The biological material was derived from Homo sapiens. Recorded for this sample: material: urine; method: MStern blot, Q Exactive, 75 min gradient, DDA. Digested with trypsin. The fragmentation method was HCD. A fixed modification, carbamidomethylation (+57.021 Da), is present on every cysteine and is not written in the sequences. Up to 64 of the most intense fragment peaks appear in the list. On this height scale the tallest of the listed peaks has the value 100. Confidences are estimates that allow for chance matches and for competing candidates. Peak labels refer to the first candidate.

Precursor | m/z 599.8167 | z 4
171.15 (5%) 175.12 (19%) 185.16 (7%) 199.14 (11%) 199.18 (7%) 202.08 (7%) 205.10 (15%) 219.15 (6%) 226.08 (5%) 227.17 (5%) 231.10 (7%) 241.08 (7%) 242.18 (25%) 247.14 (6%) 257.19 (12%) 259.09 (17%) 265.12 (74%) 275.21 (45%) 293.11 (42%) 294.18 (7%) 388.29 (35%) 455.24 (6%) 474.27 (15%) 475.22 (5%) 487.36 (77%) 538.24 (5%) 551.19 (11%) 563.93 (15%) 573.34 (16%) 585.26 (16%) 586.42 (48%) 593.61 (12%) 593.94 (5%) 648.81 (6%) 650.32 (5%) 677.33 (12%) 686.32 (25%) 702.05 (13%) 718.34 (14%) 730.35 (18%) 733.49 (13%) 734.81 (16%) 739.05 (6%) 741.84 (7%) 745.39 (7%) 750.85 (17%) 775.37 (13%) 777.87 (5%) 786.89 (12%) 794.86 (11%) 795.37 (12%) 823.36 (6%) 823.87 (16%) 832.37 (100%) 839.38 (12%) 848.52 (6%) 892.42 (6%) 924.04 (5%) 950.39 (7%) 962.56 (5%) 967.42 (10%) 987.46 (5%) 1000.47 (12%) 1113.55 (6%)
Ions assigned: 171.15 [int. VV-28] | 199.14 [int. VV] | 219.15 [int. FV-28] | 231.10 [int. EE-28] | 241.08 [int. EE-18] | 242.18 [int. LK] | 247.14 [int. FV] | 257.19 [y2-18] | 259.09 [int. EE] | 265.12 [a2] | 275.21 [y2] | 293.11 [b2] | 388.29 [y3] | 487.36 [y4] | 551.19 [b4] | 586.42 [y5] | 702.05 [y18^3] | 733.49 [y6] | 823.36 [b14-18^2] | 823.87 [b14-17^2] | 832.37 [b14^2] | 848.52 [y7] | 962.56 [y8]
Shortlist:
1. YEEEINKRTAAENDFVVLKK | 0.90
Chemical formula: C106H170N28O35
Organism: Homo sapiens